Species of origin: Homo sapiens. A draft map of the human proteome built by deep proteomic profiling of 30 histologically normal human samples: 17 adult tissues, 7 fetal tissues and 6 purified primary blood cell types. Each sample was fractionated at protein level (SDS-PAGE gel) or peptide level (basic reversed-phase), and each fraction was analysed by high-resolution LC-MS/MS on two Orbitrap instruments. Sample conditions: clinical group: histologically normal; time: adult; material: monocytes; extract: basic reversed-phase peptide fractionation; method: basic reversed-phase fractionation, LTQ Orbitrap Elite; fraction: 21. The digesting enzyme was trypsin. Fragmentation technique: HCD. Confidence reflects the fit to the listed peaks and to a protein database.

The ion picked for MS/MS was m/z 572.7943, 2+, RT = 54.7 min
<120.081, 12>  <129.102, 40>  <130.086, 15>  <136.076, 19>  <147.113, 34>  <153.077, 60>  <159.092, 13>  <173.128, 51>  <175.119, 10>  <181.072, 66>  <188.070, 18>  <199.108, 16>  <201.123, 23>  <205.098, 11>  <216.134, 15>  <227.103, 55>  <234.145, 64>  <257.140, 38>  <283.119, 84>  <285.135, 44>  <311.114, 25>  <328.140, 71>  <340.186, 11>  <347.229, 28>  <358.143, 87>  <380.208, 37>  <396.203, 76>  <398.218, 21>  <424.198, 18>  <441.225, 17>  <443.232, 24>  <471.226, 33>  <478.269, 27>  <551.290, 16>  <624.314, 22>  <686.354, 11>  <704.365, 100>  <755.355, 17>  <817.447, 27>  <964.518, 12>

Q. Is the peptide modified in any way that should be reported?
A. Yes, list carbamylation on the N-terminus.

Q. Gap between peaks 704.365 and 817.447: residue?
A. The peaks are 113.082 apart, matching leucine or isoleucine (L/I) with residue mass 113.084.

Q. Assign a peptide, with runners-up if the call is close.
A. [Carbamyl]-HFLPEMLSK
How sure: 0.99

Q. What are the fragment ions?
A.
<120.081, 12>[imm. F]  <129.102, 40>[y1-H2O+]  <130.086, 15>[y1-NH3+]  <136.076, 19>[none]  <147.113, 34>[y1+]  <153.077, 60>[a1+]  <159.092, 13>[none]  <173.128, 51>[LS-CO internal]  <175.119, 10>[none]  <181.072, 66>[b1+]  <188.070, 18>[none]  <199.108, 16>[PE-CO internal]  <201.123, 23>[LS internal]  <205.098, 11>[none]  <216.134, 15>[y2-H2O+]  <227.103, 55>[PE internal]  <234.145, 64>[y2+]  <257.140, 38>[none]  <283.119, 84>[none]  <285.135, 44>[none]  <311.114, 25>[none]  <328.140, 71>[b2+]  <340.186, 11>[LPE internal]  <347.229, 28>[y3+]  <358.143, 87>[PEM internal]  <380.208, 37>[none]  <396.203, 76>[none]  <398.218, 21>[none]  <424.198, 18>[none]  <441.225, 17>[b3+]  <443.232, 24>[none]  <471.226, 33>[LPEM internal]  <478.269, 27>[y4+]  <551.290, 16>[none]  <624.314, 22>[none]  <686.354, 11>[y6-H2O+]  <704.365, 100>[y6+]  <755.355, 17>[none]  <817.447, 27>[y7+]  <964.518, 12>[y8+]

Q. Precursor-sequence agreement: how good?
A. Expected m/z 572.7946; deviation -0.5 ppm.

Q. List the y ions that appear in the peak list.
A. y1, y2, y3, y4, y6, y7 and y8.

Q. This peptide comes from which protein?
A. Eukaryotic translation initiation factor 4 gamma 2 (EIF4G2, P78344), residues 576 to 584.